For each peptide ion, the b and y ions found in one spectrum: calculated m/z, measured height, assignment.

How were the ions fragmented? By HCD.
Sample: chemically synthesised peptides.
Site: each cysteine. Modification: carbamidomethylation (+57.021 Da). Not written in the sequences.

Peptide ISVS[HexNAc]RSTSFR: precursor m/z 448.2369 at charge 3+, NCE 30
175.119 36 y1
201.123 21 b2
322.187 4 y2
377.204 3 y6(2+)
409.219 4 y3
510.267 6 y4
522.259 10 y7(2+)
571.794 42 y8(2+)
597.299 20 y5
615.310 100 y9(2+)

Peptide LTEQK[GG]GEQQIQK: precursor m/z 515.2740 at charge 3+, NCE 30
147.113 44 y1
215.139 49 b2
275.171 42 y2
322.690 4 y5(2+)
344.182 2 b3
388.255 31 y3
450.725 3 b7(2+)
472.240 8 b4
514.754 4 b8(2+)
516.314 27 y4
536.791 31 y8(2+)
578.783 6 b9(2+)
600.820 19 y9(2+)
644.373 100 y5
665.341 29 y10(2+)
699.355 4 b11(2+)
714.378 5 b5
715.865 76 y11(2+)
771.400 6 b6
773.415 18 y6
830.437 89 y7
900.442 3 b7
1028.501 2 b8
1072.575 19 y8
1156.559 5 b9
1200.633 2 y9

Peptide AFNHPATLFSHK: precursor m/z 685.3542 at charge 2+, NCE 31
147.113 7 y1
219.113 8 b2
284.172 14 y2
333.156 4 b3
371.204 13 y3
450.751 4 y8(2+)
470.215 27 b4
500.256 2 b9(2+)
518.272 8 y4
519.280 14 y9(2+)
567.267 3 b5
576.301 10 y10(2+)
612.301 5 b11(2+)
631.356 5 y5
638.305 3 b6
649.836 3 y11(2+)
732.404 7 y6
739.352 2 b7
803.441 9 y7
852.436 7 b8
900.494 100 y8
999.505 9 b9
1037.553 6 y9
1086.537 11 b10
1151.596 4 y10
1223.596 2 b11

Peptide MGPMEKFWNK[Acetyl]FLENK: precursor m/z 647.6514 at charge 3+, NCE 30
147.113 11 y1
189.069 18 b2
261.156 43 y2
286.122 17 b3
325.679 2 y5(2+)
390.198 20 y3
410.732 5 y6(2+)
503.282 32 y4
546.205 3 b5
646.302 6 b10(2+)
650.351 46 y5
698.375 17 y10(2+)
762.896 40 y11(2+)
820.456 28 y6
828.416 51 y12(2+)
876.943 40 y13(2+)
905.453 100 y14(2+)
934.499 22 y7
1007.448 5 b8
1120.579 14 y8
1267.647 17 y9
1291.596 2 b10
1395.742 5 y10

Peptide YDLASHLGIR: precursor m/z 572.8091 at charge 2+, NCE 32
175.119 21 y1
279.098 69 b2
288.203 4 y2
298.187 11 y5(2+)
341.703 21 y6(2+)
345.224 30 y3
377.222 26 y7(2+)
392.182 31 b3
433.764 65 y8(2+)
458.309 30 y4
463.219 5 b4
491.277 35 y9(2+)
550.251 3 b5
595.367 42 y5
682.399 100 y6
687.310 6 b6
753.437 91 y7
800.394 5 b7
857.415 2 b8
866.521 41 y8
970.499 1 b9
981.548 24 y9